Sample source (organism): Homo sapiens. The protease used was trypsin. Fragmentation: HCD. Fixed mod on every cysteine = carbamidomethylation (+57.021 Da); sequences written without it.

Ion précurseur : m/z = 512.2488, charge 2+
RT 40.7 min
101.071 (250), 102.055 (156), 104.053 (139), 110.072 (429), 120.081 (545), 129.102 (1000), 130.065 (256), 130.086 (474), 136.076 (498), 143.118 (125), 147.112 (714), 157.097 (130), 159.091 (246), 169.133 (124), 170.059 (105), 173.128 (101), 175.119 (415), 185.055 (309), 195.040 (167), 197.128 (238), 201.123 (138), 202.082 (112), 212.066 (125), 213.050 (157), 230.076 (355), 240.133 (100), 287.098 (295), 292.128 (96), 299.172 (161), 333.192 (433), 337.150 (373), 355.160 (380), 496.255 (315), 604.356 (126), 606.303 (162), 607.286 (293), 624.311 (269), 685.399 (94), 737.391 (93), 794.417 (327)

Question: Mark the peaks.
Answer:
y1 +K: 147.112
y2 +W: 333.192
y3 +Y: 496.255
y4 +Q: 624.311
y5 +L: 737.391
y6 +G: 794.417
b2 +DN: 230.076
b3 +G: 287.098
y1-H2O: 129.102
y1-NH3: 130.086
y4-H2O: 606.303
y4-NH3: 607.286
b2-H2O: 212.066
b2-NH3: 213.050
a2: 202.082
int. QY: 292.128
int. GLQ: 299.172
immonium Q: 101.071
immonium Y: 136.076
immonium W: 159.091

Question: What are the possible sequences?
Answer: DNGLQYWK
Chance of being right: 99%

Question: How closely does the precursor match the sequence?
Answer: From the calculated m/z, 512.2483, an error of +0.9 ppm follows.

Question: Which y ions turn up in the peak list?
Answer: y1, y2, y3, y4, y5 and y6.

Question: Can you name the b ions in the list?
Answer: b2 and b3.